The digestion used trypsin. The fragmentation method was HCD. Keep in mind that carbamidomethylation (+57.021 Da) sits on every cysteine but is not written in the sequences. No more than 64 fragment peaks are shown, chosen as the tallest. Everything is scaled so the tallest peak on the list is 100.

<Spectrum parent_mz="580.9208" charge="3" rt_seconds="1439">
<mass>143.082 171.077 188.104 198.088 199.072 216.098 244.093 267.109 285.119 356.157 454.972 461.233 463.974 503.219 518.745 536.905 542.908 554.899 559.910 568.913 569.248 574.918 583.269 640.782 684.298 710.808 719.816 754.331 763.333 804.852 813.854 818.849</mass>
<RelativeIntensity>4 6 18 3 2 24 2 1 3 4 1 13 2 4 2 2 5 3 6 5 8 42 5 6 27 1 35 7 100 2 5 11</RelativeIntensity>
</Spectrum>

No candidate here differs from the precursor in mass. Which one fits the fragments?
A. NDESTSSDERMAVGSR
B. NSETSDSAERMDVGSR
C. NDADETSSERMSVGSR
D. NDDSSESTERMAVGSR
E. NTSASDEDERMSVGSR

E - NTSASDEDERMSVGSR. How many b and y ions match? 1 for A, 1 for B, 2 for C, 1 for D and 9 for E.

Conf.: firm
Peaks accounted for:
m/z 188.104: a_2
m/z 198.088: b_2-H2O
m/z 199.072: b_2-NH3
m/z 216.098: b_2
m/z 285.119: b_3-H2O
m/z 356.157: b_4-H2O
m/z 461.233: y_8²⁺
m/z 518.745: y_9²⁺
m/z 542.908: y_15³⁺
m/z 574.918: prec-H2O³⁺
m/z 583.269: y_10²⁺
m/z 640.782: y_11²⁺
m/z 684.298: y_12²⁺
m/z 710.808: y_13-H2O²⁺
m/z 719.816: y_13²⁺
m/z 754.331: y_14-H2O²⁺
m/z 763.333: y_14²⁺
m/z 804.852: y_15-H2O²⁺
m/z 813.854: y_15²⁺